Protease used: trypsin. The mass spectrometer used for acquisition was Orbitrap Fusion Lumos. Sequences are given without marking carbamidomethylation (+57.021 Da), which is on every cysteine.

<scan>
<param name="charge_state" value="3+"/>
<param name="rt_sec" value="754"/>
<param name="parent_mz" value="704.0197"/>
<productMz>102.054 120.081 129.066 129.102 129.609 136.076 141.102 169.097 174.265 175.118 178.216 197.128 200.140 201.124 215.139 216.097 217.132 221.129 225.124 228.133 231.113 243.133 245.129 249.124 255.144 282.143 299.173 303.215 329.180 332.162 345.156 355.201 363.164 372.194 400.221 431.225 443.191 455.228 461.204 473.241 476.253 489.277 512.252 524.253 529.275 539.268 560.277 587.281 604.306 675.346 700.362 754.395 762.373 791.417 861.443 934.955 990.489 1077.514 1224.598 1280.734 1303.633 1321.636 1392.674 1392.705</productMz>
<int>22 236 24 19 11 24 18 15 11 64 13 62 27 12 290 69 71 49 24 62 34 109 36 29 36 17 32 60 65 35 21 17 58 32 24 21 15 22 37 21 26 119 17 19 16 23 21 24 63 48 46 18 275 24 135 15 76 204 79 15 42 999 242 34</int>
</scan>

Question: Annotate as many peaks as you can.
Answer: 175.118 -> y1 +R, 303.215 -> y2 +K, 489.277 -> y4 +GE, 604.306 -> y5 +D, 675.346 -> y6 +A, 762.373 -> y7 +S, 861.443 -> y8 +V, 431.225 -> y8++, 990.489 -> y9 +E, 1077.514 -> y10 +S, 539.268 -> y10++, 1224.598 -> y11 +F, 1321.636 -> y12 +P, 1392.674 -> y13 +A, 243.133 -> b2 +EI, 1303.633 -> y12-H2O, 225.124 -> b2-H2O, 372.194 -> b3-H2O, 473.241 -> b4-H2O, 587.281 -> b5-H2O, 700.362 -> b6-H2O, 102.054 -> a1, 215.139 -> a2, 141.102 -> internal-AP-CO, 169.097 -> internal-AP, 200.140 -> internal-NL-CO, 216.097 -> internal-TN, 217.132 -> internal-PF-CO, 221.129 -> internal-FT-CO, 228.133 -> internal-NL, 231.113 -> internal-FT-H2O, 245.129 -> internal-PF, 249.124 -> internal-FT, 299.173 -> internal-NLA, 329.180 -> internal-TNL, 332.162 -> internal-PFS, 345.156 -> internal-FTN-H2O, 363.164 -> internal-FTN, 400.221 -> internal-TNLA, 461.204 -> internal-PFSE, 476.253 -> internal-IFTN, 120.081 -> immonium F

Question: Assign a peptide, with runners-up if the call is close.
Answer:
  EIFTNLAPFSEVSADGEKR	very high, 99%

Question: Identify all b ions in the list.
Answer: b2.

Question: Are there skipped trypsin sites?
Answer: The chain stayed uncut after K18, which makes 1.

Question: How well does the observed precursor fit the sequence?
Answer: Calculation gives m/z 704.0199, hence an error of -0.3 ppm.

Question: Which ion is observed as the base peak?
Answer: Identity of m/z 1321.636: y12 - the last 12 residues (PFSEVSADGEKR), charge 1+.